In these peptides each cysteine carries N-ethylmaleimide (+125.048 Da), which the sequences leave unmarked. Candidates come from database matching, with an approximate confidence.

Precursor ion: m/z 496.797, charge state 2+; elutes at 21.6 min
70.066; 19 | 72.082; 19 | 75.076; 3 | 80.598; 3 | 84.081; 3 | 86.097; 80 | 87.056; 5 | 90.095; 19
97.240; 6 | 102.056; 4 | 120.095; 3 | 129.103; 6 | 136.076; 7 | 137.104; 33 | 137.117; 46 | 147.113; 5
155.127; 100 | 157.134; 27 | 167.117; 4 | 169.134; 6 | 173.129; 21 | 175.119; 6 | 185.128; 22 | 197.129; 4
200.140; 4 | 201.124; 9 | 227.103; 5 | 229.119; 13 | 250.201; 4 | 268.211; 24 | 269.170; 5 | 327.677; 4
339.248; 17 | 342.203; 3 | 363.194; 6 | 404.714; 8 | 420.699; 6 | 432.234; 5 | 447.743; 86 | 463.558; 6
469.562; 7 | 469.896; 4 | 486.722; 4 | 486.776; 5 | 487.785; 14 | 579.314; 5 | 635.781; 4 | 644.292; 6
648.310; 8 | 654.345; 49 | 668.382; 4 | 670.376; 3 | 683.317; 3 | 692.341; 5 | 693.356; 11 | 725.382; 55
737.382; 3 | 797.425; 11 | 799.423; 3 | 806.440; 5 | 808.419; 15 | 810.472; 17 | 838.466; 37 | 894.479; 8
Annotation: -
Best hit: unidentified
Observed mass: 991.579 Da

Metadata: The biological material was derived from Drosophila melanogaster. The protease used was trypsin. Run on Q Exactive Plus, fragmented with HCD.